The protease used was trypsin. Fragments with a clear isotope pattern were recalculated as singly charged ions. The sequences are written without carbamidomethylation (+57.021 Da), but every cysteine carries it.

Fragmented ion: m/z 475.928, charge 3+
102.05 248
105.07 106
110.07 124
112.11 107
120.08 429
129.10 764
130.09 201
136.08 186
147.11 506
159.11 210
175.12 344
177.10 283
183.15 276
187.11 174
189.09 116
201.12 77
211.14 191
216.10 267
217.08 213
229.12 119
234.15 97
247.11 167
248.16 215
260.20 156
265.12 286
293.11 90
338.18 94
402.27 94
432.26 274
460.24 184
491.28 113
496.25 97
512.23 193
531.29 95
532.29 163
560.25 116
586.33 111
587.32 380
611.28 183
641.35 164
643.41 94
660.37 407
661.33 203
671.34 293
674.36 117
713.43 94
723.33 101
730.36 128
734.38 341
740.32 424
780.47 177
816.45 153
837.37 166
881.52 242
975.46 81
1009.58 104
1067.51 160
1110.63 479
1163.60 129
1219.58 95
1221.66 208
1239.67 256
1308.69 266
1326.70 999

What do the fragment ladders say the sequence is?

The 3+ precursor at m/z 475.928 corresponds to a neutral mass of 1424.762 Da.

The y ions, taken from the C-terminus, build up from water plus a proton (19.018):
y1 147.11: +128.09 = K
y2 260.20: +113.09 = L/I
y4 402.27: +142.07 = a gap consistent with A + A
y6 643.41: +241.14 = possibly L/I + Q
y7 780.47: +137.06 = H
y8 881.52: +101.05 = T
y9 1009.58: +128.06 = Q
y10 1110.63: +101.05 = T
y11 1239.67: +129.04 = E
y12 1326.70: +87.03 = S
The last y ion falls 99.07 short of MH+, which corresponds to V

Reading, N- to C-terminus: VSETQTH(241.14 Da)(142.07 Da)LK (unresolved stretches are given as masses). L stands for leucine or isoleucine, which have the same mass.

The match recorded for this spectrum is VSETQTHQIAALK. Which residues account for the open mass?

241.14: QI, 241.143 by calculation
142.07: AA, 142.074 by calculation
The whole peptide comes to 1424.762 Da, against 1424.762 measured.

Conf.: 99%
Peak labels:
- 102.05: immonium E
- 110.07: immonium H
- 129.10: y1-H2O
- 130.09: y1-NH3
- 147.11: y1
- 159.11: a2
- 187.11: b2
- 260.20: y2
- 402.27: y4
- 432.26: y8-H2O++
- 643.41: y6
- 780.47: y7
- 881.52: y8
- 1009.58: y9
- 1110.63: y10
- 1221.66: y11-H2O
- 1239.67: y11
- 1308.69: y12-H2O
- 1326.70: y12